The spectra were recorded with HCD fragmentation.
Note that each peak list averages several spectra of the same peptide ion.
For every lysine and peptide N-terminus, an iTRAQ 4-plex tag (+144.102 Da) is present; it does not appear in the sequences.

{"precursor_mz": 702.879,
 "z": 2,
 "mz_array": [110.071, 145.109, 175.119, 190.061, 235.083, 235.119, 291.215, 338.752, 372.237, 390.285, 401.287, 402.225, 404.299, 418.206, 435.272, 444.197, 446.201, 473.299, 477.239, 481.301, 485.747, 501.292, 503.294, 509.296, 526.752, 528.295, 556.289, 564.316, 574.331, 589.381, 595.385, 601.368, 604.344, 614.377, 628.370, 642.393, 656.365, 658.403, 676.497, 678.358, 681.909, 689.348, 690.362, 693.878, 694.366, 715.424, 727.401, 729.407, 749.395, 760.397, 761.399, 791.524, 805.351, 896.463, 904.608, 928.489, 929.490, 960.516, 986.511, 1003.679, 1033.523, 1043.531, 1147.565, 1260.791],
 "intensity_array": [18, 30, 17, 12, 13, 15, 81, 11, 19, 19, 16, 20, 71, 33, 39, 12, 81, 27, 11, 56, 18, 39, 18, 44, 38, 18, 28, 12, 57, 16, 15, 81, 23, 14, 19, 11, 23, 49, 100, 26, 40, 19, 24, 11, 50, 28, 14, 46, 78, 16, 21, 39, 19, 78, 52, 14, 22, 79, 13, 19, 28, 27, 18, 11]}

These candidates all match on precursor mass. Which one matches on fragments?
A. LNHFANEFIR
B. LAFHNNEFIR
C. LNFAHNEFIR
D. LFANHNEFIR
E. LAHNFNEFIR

Answer: A (LNHFANEFIR). Matches among the b and y ions: 13 for A, 8 for B, 9 for C, 8 for D and 7 for E.

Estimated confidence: secure, 99%
Peak assignments: immonium H 110.071; whole tag 145.109; y1 175.119; b2 372.237; y3 435.272; b7-NH3++ 477.239; a3 481.301; b7++ 485.747; b3 509.296; y4 564.316; a4 628.370; b4 656.365; y5 678.358; prec-H2O++ 693.878; prec-NH3++ 694.366; b5 727.401; y6 749.395; y7 896.463; y8 1033.523; y9 1147.565